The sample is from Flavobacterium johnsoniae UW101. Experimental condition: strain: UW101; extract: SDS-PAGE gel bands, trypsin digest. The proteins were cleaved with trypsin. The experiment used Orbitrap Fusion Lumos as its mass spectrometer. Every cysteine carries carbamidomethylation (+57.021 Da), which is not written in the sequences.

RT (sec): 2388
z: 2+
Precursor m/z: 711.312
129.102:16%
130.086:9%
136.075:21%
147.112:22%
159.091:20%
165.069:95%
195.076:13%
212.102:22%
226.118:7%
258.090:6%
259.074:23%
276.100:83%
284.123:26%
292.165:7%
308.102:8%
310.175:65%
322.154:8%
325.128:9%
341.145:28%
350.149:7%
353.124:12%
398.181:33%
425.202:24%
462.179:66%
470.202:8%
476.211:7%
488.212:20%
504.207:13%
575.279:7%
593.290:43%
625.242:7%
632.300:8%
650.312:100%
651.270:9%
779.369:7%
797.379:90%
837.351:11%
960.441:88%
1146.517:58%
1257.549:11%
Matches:
  M[Oxidation]QWYFGPADYK 0.99
Molecular formula: C68H88N14O18S; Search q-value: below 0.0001; Protein match: Membrane protein insertase YidC (yidC, A5FHA5); Location: 331-341; Residues the ladder does not order: M1-Q2, P7-A8
Interpreted peaks:
- y1, 147.112
- y2, 310.175
- y3, 425.202
- y5, 593.290
- y6, 650.312
- y7, 797.379
- y8, 960.441
- y9, 1146.517
- b2, 276.100
- b3, 462.179
- b4, 625.242
- y1-H2O, 129.102
- y1-NH3, 130.086
- y2-H2O, 292.165
- y5-H2O, 575.279
- y6-H2O, 632.300
- y7-H2O, 779.369
- y10-NH3, 1257.549
- b2-CH4SO, 212.102
- b2-H2O, 258.090
- b2-NH3, 259.074
- b3-CH4SO, 398.181
- internal GPA, 226.118
- internal PAD, 284.123
- internal WY-CO, 322.154
- internal GPAD, 341.145
- internal WY, 350.149
- immonium Y, 136.075
- immonium W, 159.091